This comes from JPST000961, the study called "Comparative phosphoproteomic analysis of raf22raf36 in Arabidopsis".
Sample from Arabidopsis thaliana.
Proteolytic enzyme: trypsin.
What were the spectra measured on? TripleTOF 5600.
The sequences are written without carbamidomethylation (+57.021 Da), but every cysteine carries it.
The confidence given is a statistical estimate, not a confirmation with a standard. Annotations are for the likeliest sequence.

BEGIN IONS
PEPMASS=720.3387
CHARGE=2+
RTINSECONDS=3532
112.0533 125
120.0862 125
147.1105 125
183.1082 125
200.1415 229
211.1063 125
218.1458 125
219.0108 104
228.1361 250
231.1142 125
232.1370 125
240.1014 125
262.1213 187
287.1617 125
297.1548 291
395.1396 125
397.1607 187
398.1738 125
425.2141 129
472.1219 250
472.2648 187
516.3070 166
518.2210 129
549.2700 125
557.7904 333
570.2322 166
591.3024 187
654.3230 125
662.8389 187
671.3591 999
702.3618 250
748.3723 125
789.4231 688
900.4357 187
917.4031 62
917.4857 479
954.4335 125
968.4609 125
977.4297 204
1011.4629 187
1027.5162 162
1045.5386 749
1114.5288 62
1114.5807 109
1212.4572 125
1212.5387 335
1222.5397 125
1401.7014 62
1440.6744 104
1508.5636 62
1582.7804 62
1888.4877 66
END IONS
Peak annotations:
147.1105: y1+
218.1458: y2+
516.3070: y5+
789.4231: y7+
917.4857: y8+
1045.5386: y9+
1212.5387: y10+
228.1361: b2+
395.1396: b3+
1222.5397: b10+
1114.5807: y10-H3PO4+
557.7904: y10-H3PO4++
654.3230: y11-H2O++
211.1063: b2-NH3+
297.1548: b3-H3PO4+
425.2141: b4-H3PO4+
1011.4629: b9-H3PO4+
200.1415: a2+
671.3591: precursor-H3PO4++
ID: NLS[Phospho]QQCLNALAK - very high
Modified residues: phosphorylation on S3
Molecular formula: C56H99N18O22PS
Calculated monoisotopic mass: 1438.6640 Da
Mass error: -0.8 ppm
Share of listed intensity explained: 56%
Measured neutral mass: 1438.663 Da